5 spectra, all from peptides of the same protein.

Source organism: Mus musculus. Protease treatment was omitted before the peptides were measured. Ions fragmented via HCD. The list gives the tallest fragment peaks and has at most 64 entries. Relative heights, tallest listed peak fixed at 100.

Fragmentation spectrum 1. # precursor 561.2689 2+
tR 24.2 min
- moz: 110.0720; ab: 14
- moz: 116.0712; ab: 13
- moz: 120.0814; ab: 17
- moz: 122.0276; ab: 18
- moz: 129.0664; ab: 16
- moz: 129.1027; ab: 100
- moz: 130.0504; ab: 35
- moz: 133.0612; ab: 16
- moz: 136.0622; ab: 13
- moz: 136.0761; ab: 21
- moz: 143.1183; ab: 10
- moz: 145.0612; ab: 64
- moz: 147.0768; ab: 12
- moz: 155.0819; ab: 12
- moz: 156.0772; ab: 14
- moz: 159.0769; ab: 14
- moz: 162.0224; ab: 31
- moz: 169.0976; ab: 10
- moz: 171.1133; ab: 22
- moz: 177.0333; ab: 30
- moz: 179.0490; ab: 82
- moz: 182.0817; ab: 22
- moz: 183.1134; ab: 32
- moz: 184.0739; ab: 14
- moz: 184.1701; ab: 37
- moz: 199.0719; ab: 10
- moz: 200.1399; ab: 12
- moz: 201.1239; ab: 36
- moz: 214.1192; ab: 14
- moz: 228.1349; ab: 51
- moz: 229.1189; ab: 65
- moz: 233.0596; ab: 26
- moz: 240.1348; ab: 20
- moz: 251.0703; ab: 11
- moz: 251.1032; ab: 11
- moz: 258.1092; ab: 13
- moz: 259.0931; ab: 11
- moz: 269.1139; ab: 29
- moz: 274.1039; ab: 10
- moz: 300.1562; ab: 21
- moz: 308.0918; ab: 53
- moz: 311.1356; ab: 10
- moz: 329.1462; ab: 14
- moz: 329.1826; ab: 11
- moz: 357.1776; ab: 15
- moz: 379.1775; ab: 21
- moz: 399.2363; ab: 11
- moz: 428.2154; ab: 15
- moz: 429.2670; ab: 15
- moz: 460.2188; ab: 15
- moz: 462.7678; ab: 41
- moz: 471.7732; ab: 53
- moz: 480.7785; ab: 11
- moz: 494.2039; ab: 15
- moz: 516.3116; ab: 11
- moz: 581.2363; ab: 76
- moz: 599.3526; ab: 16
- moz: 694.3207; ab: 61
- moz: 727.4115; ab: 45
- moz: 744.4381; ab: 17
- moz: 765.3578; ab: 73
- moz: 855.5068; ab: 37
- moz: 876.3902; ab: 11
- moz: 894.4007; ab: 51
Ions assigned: 122.0276 y1 | 129.0664 b2 | 200.1399 a3 | 228.1349 b3 | 300.1562 internal-AVE | 329.1826 a4 | 357.1776 b4 | 379.1775 y3 | 428.2154 b5 | 460.2188 internal-SDRT | 494.2039 y4 | 581.2363 y5 | 694.3207 y6 | 765.3578 y7 | 876.3902 y8-H2O | 894.4007 y8
Peptide candidates:
* GAVEAISDRTC [0.99]

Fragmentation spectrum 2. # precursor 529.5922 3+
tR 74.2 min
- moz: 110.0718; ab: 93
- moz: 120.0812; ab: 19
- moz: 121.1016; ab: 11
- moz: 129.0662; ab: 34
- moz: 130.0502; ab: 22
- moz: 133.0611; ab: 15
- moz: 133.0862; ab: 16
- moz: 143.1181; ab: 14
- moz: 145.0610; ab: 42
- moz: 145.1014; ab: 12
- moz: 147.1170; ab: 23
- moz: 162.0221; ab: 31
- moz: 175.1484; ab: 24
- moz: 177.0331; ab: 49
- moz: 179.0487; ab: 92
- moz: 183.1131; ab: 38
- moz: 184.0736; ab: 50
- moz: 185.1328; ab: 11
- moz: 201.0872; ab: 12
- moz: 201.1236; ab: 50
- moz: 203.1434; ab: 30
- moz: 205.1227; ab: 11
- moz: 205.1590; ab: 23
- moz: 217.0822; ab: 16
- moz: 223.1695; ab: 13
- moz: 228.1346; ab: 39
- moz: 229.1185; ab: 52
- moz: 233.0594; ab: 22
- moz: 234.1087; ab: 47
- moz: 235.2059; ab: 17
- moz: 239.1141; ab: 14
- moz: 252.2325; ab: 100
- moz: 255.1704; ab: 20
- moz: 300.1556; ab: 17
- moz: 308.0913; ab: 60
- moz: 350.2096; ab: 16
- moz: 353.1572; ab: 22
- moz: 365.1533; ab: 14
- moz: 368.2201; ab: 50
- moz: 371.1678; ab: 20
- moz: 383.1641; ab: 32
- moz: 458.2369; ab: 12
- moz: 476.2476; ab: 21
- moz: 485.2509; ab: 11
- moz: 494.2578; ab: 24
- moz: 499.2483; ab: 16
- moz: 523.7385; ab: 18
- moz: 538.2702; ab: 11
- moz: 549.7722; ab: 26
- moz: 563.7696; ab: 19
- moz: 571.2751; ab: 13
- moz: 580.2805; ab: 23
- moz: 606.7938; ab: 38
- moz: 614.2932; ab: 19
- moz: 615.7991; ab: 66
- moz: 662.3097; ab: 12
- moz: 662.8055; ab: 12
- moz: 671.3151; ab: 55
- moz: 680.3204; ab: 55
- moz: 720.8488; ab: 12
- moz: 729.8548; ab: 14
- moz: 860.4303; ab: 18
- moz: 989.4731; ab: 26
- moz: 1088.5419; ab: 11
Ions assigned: 110.0718 immonium H | 129.0662 b2 | 133.0611 y1 | 217.0822 y2-NH3 | 228.1346 b3 | 234.1087 y2 | 300.1556 internal-AVE | 353.1572 y3-H2O | 371.1678 y3 | 523.7385 y9²⁺ | 571.2751 y10-H2O²⁺ | 580.2805 y10²⁺ | 606.7938 y11-H2O²⁺ | 615.7991 y11²⁺ | 671.3151 y12-H2O²⁺ | 680.3204 y12²⁺ | 720.8488 y13-H2O²⁺ | 729.8548 y13²⁺
Peptide candidates:
* GAVEAISDRTCIHTN [0.99]

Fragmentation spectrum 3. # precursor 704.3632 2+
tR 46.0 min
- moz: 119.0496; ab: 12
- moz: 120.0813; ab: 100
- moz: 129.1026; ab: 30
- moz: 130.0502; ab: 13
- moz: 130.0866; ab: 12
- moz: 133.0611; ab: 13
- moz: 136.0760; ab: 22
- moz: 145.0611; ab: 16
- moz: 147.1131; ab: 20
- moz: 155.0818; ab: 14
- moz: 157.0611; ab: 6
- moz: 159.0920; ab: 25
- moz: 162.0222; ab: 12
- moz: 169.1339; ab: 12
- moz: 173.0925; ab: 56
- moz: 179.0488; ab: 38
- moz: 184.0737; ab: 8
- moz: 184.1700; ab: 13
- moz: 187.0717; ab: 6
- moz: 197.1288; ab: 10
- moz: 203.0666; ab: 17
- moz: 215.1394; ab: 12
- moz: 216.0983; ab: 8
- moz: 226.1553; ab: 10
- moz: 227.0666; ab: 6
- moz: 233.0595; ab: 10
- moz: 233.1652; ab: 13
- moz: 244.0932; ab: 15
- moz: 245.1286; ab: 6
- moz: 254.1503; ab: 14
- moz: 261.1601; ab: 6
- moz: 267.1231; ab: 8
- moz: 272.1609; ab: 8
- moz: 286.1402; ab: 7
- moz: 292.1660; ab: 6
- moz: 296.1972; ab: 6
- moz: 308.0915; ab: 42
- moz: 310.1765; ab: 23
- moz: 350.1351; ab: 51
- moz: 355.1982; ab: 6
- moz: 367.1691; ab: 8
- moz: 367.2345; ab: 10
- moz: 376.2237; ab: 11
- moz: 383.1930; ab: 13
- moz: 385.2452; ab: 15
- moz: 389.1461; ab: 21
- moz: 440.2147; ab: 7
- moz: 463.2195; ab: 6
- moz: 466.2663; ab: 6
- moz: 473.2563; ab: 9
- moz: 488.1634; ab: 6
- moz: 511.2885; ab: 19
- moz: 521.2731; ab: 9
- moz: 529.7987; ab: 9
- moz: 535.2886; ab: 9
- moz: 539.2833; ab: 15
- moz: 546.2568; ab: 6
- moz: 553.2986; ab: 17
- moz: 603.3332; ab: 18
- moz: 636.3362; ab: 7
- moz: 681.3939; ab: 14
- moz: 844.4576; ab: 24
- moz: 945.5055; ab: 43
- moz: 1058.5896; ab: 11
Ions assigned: 120.0813 immonium F | 129.1026 y1-H2O | 130.0866 y1-NH3 | 136.0760 immonium Y | 145.0611 internal-SG | 147.1131 y1 | 197.1288 internal-LT-H2O | 203.0666 b2 | 215.1394 internal-LT | 233.1652 internal-FL-CO | 261.1601 internal-FL | 292.1660 y2-H2O | 310.1765 y2 | 350.1351 b3 | 463.2195 b4 | 466.2663 y4 | 473.2563 y8²⁺ | 529.7987 y9²⁺ | 535.2886 y5-H2O | 546.2568 b5-H2O | 553.2986 y5 | 603.3332 y10²⁺ | 681.3939 y6 | 844.4576 y7 | 945.5055 y8 | 1058.5896 y9
Peptide candidates:
* SDFLTYKSGVYK [0.99]

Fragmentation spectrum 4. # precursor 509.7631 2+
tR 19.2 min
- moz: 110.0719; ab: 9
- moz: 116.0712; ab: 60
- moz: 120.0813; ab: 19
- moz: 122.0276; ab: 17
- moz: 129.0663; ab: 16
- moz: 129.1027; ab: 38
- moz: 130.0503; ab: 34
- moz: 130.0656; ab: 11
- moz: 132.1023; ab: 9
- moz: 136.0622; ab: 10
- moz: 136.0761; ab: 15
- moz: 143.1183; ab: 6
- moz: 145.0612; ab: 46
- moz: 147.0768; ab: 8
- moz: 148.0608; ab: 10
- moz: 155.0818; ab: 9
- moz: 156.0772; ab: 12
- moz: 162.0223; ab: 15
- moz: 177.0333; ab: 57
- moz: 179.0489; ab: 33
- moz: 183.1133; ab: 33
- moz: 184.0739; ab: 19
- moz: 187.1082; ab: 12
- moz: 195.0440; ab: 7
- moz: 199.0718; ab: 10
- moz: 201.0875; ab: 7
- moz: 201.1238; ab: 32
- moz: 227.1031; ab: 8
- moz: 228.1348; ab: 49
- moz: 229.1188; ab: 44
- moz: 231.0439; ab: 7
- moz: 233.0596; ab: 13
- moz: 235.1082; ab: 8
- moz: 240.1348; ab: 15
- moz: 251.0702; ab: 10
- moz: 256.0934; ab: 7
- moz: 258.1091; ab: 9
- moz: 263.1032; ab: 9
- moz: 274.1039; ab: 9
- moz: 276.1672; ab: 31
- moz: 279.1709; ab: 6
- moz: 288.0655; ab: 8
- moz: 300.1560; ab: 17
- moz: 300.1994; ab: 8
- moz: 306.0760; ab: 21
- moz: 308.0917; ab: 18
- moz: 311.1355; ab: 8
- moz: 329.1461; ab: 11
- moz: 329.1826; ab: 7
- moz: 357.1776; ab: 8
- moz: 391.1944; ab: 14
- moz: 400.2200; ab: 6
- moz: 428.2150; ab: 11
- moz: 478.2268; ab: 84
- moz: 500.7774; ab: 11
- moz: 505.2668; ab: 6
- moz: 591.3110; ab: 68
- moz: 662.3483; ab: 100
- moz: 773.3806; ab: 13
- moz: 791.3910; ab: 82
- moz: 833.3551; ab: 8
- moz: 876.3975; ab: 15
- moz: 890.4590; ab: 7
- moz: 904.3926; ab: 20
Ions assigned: 129.0663 b2 | 228.1348 b3 | 276.1672 y2 | 300.1560 internal-AVE | 329.1826 a4 | 357.1776 b4 | 391.1944 y3 | 400.2200 a5 | 428.2150 b5 | 478.2268 y4 | 591.3110 y5 | 662.3483 y6 | 773.3806 y7-H2O | 791.3910 y7 | 890.4590 y8
Peptide candidates:
* GAVEAISDRT [0.99]

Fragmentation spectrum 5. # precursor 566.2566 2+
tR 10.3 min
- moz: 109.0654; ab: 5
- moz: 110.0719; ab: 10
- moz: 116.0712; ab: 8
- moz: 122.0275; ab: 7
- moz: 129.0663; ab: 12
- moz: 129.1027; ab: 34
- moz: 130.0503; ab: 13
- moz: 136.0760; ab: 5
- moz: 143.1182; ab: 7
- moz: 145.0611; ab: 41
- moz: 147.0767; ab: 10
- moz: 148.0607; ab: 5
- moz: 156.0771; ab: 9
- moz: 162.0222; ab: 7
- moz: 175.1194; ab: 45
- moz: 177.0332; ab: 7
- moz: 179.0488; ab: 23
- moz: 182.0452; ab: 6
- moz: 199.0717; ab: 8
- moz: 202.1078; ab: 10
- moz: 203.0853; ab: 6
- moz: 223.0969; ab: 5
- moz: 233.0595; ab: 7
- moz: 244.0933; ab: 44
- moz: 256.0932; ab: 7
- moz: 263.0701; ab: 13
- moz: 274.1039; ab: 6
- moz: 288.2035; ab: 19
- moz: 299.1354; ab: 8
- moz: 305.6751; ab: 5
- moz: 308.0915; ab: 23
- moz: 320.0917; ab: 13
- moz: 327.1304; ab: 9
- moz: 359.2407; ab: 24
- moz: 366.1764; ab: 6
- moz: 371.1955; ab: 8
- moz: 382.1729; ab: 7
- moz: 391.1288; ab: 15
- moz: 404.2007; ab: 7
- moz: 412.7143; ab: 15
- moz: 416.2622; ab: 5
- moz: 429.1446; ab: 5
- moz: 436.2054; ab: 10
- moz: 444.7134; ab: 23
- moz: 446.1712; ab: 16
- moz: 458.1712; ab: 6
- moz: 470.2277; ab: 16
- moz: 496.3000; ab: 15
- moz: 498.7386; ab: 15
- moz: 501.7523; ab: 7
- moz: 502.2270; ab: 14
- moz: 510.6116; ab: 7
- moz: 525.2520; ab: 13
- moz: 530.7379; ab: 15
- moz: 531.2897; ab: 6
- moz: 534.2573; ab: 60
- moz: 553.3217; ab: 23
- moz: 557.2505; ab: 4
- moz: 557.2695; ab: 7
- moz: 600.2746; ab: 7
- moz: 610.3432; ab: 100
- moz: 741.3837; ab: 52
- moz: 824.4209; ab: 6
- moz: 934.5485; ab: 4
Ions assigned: 110.0719 immonium H | 129.0663 b2 | 175.1194 y1 | 244.0933 b3 | 263.0701 internal-DM[Oxidation] | 288.2035 y2 | 305.6751 y6²⁺ | 320.0917 internal-GDM[Oxidation] | 327.1304 b4-CH4SO | 359.2407 y3 | 371.1955 y7²⁺ | 391.1288 b4 | 412.7143 y8-CH4SO²⁺ | 444.7134 y8²⁺ | 458.1712 b5-CH4SO | 470.2277 y9-CH4SO²⁺ | 496.3000 y4 | 498.7386 y10-CH4SO²⁺ | 502.2270 y9²⁺ | 530.7379 y10²⁺ | 534.2573 precursor-CH4SO²⁺ | 553.3217 y5 | 557.2505 precursor-H2O²⁺ | 610.3432 y6 | 741.3837 y7 | 824.4209 y8-CH4SO
Peptide candidates:
* AGDM[Oxidation]MGGHAIR [0.99]

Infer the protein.
Cathepsin B (Ctsb, P10605).

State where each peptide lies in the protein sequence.
GAVEAISDRT (112-121), GAVEAISDRTC (112-122), GAVEAISDRTCIHTN (112-126), SDFLTYKSGVYK (257-268), AGDMMGGHAIR (271-281).

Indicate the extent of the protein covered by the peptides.
Coverage = 38/339 residues = 11%.